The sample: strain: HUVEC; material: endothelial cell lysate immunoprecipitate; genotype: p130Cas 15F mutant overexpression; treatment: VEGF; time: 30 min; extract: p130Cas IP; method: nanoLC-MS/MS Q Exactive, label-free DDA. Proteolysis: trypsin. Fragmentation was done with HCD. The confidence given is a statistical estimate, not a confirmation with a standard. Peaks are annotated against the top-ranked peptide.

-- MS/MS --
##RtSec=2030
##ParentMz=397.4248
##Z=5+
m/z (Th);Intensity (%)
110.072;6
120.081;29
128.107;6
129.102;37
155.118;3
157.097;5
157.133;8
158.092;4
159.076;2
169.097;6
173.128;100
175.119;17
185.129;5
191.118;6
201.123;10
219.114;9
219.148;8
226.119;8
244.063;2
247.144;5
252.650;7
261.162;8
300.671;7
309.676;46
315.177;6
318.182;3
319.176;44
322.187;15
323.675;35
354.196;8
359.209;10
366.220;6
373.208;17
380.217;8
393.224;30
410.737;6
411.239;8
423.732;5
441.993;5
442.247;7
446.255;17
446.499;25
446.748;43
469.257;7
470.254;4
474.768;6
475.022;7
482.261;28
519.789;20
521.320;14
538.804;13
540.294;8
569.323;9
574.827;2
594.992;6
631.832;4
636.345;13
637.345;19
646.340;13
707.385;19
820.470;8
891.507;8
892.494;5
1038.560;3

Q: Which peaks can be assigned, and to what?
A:
| m/z | ion |
|---|---|
| 175.119 | y1 +R |
| 322.187 | y2 +F |
| 393.224 | y3 +A |
| 521.320 | y4 +K |
| 261.162 | y4++ |
| 636.345 | y5 +D |
| 707.385 | y6 +A |
| 354.196 | y6++ |
| 820.470 | y7 +I |
| 410.737 | y7++ |
| 891.507 | y8 +A |
| 446.255 | y8++ |
| 519.789 | y9++ +F |
| 569.323 | y10++ +V |
| 594.992 | y16+++ |
| 201.123 | b2 +SL |
| 423.732 | b8++ |
| 158.092 | y1-NH3 |
| 252.650 | y4-NH3++ |
| 173.128 | a2 |
| 157.133 | int. AI-CO |
| 159.076 | int. GT |
| 185.129 | int. AI |
| 191.118 | int. FA-CO |
| 219.114 | int. FA |
| 219.148 | int. VF-CO |
| 247.144 | int. VF |
| 315.177 | int. GTR |
| 318.182 | int. VFA |
| 110.072 | immonium H |
| 120.081 | immonium F |

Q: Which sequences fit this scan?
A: SLGTRPPHVFAIADKAFR
Match probability: 0.99
Other candidates: nothing close